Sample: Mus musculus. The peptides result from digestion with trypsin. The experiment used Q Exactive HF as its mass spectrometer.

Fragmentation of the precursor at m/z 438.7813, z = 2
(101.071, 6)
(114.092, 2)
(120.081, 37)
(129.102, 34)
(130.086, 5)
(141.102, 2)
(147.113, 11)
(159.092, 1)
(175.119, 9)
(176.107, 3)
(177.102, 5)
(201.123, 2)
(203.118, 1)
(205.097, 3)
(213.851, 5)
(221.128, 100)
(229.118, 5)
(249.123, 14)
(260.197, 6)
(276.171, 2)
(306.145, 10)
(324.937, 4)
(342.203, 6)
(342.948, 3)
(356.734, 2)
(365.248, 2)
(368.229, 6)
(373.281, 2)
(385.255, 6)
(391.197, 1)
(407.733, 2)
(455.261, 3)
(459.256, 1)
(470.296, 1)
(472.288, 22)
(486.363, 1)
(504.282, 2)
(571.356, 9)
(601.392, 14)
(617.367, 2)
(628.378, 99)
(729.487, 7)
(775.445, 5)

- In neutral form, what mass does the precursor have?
  Neutral mass = 2 × (m/z − 1.00728) = 875.548 Da.

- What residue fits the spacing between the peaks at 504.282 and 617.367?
  It works out to 113.085, which fits leucine or isoleucine (L/I) (residue mass 113.084).

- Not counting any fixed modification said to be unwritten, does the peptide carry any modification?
  No, none.

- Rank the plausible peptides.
  FKDLLLK [99%]

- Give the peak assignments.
  immonium F at 120.081, y1-H2O at 129.102, y1-NH3 at 130.086, y1 at 147.113, y2 at 260.197, b2 at 276.171, internal DLL at 342.203, y6-NH3++ at 356.734, y6++ at 365.248, y3 at 373.281, b3 at 391.197, internal KDLL at 470.296, y4 at 486.363, b4 at 504.282, y5 at 601.392, b5 at 617.367, y6 at 729.487

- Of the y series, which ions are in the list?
  y1, y2, y3, y4, y5 and y6.

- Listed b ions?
  b2, b3, b4 and b5.

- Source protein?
  Rac GTPase-activating protein 1 (Racgap1, Q9WVM1), residues 55 to 61.